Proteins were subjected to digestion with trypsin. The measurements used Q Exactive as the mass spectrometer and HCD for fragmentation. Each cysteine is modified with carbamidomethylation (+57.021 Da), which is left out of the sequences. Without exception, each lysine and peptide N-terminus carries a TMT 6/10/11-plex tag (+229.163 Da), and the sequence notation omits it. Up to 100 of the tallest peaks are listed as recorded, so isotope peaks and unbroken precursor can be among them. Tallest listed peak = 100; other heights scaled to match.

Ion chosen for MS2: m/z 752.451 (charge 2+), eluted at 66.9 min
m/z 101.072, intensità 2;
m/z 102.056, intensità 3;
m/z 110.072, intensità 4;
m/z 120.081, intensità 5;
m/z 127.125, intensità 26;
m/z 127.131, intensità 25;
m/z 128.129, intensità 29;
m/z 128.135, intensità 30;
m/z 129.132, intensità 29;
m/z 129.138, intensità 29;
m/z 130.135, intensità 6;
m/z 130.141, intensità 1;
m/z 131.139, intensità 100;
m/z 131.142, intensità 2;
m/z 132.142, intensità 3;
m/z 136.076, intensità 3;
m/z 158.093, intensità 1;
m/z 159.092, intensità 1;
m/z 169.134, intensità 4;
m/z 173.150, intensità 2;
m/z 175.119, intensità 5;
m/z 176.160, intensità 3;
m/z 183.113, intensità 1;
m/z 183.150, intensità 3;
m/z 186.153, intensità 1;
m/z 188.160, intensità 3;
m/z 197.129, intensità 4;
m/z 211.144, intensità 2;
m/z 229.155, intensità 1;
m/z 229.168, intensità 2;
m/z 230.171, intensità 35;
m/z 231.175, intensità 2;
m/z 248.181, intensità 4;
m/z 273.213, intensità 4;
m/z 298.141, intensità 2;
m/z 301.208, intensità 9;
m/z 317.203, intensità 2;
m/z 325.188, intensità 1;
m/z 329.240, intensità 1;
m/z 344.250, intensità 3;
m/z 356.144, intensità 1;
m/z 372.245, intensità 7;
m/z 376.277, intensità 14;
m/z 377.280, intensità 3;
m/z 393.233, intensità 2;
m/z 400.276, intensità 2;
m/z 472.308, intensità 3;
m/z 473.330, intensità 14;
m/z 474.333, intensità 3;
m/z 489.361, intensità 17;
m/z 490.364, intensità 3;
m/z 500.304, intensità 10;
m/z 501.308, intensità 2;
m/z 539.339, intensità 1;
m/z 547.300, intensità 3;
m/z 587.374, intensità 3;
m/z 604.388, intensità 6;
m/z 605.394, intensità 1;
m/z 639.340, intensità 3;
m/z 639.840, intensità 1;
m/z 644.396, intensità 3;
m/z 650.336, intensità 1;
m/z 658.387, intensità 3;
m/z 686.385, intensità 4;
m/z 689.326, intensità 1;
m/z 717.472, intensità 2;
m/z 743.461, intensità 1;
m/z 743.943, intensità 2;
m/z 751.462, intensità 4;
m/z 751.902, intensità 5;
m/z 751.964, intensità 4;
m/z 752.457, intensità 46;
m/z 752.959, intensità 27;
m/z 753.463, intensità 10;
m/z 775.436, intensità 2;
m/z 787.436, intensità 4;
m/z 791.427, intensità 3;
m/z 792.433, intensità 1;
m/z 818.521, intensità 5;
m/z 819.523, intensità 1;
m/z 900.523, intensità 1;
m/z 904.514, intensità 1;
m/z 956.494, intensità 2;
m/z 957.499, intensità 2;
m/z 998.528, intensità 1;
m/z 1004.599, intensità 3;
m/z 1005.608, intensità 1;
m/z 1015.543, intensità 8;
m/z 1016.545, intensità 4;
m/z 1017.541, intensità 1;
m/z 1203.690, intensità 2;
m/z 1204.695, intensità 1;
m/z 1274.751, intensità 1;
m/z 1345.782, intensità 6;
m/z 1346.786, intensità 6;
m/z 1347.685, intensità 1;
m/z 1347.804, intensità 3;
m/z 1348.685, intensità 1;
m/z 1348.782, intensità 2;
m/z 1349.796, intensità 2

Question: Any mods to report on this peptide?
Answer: No.

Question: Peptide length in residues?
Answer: The peptide has 9 residues.

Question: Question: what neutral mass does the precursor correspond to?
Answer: Evaluating 2 × (m/z − 1.00728) gives 1502.887 Da.

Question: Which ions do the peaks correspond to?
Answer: 101.072: immonium Q | 127.125: reporter | 127.131: reporter | 128.129: reporter | 128.135: reporter | 129.132: reporter | 129.138: reporter | 130.135: reporter | 130.141: reporter | 131.139: reporter | 131.142: reporter | 132.142: reporter 13C | 159.092: immonium W | 230.171: cleaved tag | 231.175: cleaved tag 13C | 273.213: a1 | 301.208: b1 | 344.250: a2 | 372.245: b2 | 376.277: y1 | 377.280: y1 13C | 472.308: a3 | 489.361: y2 | 490.364: y2 13C | 500.304: b3 | 501.308: b3 13C | 604.388: y3 | 605.394: y3 13C | 658.387: a4 | 686.385: b4 | 717.472: y4 | 743.943: precursor-NH3^2 | 752.457: precursor^2 | 752.959: precursor^2 13C | 753.463: precursor^2 13C2 | 787.436: b5 | 818.521: y5 | 819.523: y5 13C | 900.523: b6 | 1004.599: y6 | 1005.608: y6 13C | 1015.543: b7 | 1016.545: b7 13C | 1017.541: b7 13C2 | 1203.690: y8 | 1204.695: y8 13C

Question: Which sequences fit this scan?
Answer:
* AAQWTIDLK - 0.99